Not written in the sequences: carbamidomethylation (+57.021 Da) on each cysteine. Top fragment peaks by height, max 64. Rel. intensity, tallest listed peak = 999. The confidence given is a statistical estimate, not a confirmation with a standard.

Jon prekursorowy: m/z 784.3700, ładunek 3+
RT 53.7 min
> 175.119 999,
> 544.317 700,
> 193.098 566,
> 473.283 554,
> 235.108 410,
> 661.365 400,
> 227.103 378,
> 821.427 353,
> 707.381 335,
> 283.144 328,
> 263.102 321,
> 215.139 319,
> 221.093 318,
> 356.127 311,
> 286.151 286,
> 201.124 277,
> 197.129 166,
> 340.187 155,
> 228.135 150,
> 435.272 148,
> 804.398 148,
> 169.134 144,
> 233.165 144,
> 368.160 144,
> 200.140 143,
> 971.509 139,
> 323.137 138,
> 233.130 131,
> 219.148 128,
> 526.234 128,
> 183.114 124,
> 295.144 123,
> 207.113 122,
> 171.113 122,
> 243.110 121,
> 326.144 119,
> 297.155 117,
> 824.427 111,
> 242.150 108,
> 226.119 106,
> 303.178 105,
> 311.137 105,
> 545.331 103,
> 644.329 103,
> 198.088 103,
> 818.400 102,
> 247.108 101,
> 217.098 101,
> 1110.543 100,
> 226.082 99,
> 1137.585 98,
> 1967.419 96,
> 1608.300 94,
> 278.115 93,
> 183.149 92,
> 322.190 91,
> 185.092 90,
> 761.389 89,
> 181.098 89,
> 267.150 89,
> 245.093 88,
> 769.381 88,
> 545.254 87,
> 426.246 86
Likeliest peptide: GYFVQNTYFDFFNYAGLQR isolated at M+1
Confidence: highly likely
Modifications: none
Chemical formula: C113H148N26O30
Explained intensity: 38%
Bond coverage: 8 of 18
Protein match: Beta-glucuronidase (GUSB, P08236)
Position in protein: 198-216
Protein's organism: Homo sapiens
Measured neutral mass: 2350.088 Da (M+1 peak)
Fragment assignments: 175.119 y(1); 544.317 y(5); 193.098 a(2); 473.283 y(4); 821.427 y(7); 707.381 y(6); 221.093 b(2); 286.151 y(2)-NH3; 804.398 y(7)-NH3; 368.160 b(3); 526.234 int. NTYF; 242.150 int. AGL; 303.178 y(2)

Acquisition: In terms of species, the sample is from Homo sapiens. Conditions of this sample: material: urinary exosomes. The digest was prepared with trypsin. Precursors were fragmented using HCD.